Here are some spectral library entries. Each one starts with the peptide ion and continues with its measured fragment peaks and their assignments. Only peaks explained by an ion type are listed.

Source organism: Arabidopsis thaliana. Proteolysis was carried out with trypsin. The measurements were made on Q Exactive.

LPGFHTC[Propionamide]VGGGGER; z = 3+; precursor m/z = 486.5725
475.228,18 y5 / 532.249,100 y6 / 624.288,45 y12 2+ / 631.322,27 y7 / 663.816,28 y13-H2O 2+ / 672.819,77 y13 2+
714.310,13 internal-PGFHTC[Propionamide] / 805.363,21 y8 / 906.406,31 y9
Reliability: strong

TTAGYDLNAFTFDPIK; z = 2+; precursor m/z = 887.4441
407.159,16 internal-AGYD / 472.270,11 y4 / 619.346,14 y5 / 720.397,29 y6 / 867.457,42 y7 / 938.497,30 y8
1052.559,56 y9 / 1165.634,38 y10 / 1280.657,91 y11 / 1500.739,100 y13 / 1571.784,54 y14
Reliability: very strong

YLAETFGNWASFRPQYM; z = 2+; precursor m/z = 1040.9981
348.197,9 b3 / 694.334,16 y5 / 841.406,9 y6 / 928.441,36 y7 / 999.477,44 y8 / 1185.562,40 y9
1299.598,22 y10 / 1339.580,10 y11-NH3 / 1356.617,100 y11 / 1503.697,71 y12 / 1543.729,32 b13 / 1604.747,74 y13
Reliability: strong